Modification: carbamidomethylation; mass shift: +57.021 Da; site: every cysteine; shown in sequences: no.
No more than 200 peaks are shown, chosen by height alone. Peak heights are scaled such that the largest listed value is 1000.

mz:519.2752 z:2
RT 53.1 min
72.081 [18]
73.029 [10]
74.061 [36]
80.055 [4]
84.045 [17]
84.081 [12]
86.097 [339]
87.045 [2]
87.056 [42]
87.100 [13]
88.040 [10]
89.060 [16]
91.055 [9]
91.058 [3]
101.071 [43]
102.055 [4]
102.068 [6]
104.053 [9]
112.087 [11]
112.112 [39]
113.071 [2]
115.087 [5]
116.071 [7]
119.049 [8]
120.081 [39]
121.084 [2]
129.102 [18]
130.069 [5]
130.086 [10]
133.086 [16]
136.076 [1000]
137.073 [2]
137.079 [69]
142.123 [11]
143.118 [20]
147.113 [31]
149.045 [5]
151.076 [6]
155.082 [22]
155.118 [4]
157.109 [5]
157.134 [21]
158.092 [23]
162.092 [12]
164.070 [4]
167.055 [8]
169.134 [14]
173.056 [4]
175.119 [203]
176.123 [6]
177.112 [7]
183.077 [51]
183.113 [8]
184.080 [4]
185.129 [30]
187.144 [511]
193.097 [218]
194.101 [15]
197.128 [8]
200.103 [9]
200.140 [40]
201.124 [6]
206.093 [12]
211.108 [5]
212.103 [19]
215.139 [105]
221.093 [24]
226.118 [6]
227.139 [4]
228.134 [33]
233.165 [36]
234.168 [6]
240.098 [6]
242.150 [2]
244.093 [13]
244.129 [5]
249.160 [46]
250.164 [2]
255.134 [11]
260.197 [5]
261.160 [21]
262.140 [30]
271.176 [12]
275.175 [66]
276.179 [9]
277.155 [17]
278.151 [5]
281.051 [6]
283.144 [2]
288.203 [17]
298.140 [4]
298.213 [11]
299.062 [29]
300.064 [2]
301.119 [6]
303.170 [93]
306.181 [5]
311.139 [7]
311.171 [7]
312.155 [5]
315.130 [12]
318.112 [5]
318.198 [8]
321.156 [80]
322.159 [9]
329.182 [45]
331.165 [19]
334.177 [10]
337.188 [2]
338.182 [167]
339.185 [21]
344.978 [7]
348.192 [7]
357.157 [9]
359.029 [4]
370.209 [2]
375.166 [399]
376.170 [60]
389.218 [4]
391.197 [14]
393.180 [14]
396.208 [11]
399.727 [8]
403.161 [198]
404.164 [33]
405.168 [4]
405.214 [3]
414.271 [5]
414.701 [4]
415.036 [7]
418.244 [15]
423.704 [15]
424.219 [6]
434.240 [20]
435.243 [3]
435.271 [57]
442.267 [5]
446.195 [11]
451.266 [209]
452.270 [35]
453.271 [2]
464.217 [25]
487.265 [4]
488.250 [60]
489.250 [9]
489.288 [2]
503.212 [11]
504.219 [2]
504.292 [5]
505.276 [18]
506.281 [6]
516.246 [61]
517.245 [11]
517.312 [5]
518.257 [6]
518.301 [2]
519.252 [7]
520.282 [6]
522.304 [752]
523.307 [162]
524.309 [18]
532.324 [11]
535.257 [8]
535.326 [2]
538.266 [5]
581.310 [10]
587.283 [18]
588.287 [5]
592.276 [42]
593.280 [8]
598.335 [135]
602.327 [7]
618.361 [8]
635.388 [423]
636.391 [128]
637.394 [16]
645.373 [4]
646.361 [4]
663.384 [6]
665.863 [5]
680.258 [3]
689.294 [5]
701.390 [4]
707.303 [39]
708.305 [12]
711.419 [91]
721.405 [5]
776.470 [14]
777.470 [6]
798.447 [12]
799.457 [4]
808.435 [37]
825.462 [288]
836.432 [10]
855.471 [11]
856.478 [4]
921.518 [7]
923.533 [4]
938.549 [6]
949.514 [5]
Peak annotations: y1 +R 175.119, y2 +Y 338.182, y3 +L 451.266, y4 +A 522.304, y5 +I 635.388, y5^2+ 318.198, y6 +Y 798.447, y6^2+ 399.727, y7 +G 855.471, b2 +[-17.0265]-QA 183.077, b3 +G 240.098, b4 +Y 403.161, b5 +I 516.246, b6 +A 587.283, y1-H2O 157.109, y1-NH3 158.092, y2-NH3 321.156, y3-NH3 434.240, y4-H2O 504.292, y4-NH3 505.276, y5-NH3 618.361, a1 84.045, a2 155.082, a3 212.103, a4 375.166, a5 488.250, internal IA-CO 157.134, internal IA 185.129, internal GY-CO 193.097, internal GY 221.093, internal YI-CO 249.160, internal YI 277.155, internal IAL 298.213, internal GYI 334.177, internal YIA 348.192, internal AGYI 405.214, imm(L/I) 86.097, imm(Q) 101.071, imm(R-NH3) 112.087, imm(Y) 136.076, imm(L/I) isotope 87.100, imm(Y) isotope 137.079, y1 isotope 176.123, b2 isotope 184.080, internal GY-CO isotope 194.101, internal YI-CO isotope 250.164, y2-NH3 isotope 322.159, y2 isotope 339.185, a4 isotope 376.170, b4 isotope 404.164, b4 2nd isotope 405.168, y3-NH3 isotope 435.243, y3 isotope 452.270, y3 2nd isotope 453.271, a5 isotope 489.250, y4-NH3 isotope 506.281, b5 isotope 517.245, y4 isotope 523.307, y4 2nd isotope 524.309, b6 isotope 588.287, y5 isotope 636.391, y5 2nd isotope 637.394, y6 isotope 799.457, y7 isotope 856.478
Top candidate: [-17.0265]-QAGYIALYR
Confidence: very strong, 99%
Could also be: none close
PTMs: cyclisation to pyroglutamate on the N-terminus
Calculated mass: 1036.5342 Da
Backbone bonds with an ion: 7 of 8
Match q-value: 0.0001
From protein: 4-hydroxy-3-methylbut-2-en-1-yl diphosphate synthase (ferredoxin) (ispG, P73672)
Protein's organism: Synechocystis sp.
Order taken from the database: Q1-A2

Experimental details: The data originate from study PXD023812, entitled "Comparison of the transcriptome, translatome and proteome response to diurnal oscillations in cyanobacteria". Source species: Synechocystis sp. PCC 6803 substr. GT-I. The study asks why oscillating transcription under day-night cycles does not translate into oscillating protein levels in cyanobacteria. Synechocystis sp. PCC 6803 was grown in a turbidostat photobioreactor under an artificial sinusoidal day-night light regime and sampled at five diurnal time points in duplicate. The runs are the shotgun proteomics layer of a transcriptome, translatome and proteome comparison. Recorded for this sample: strain: PCC 6803 substrain GT-I; material: cells; medium: BG-11; setting: turbidostat photobioreactor, artificial day-night light regime, 7% CO2. Digestion: trypsin. Acquired on Q Exactive HF with HCD.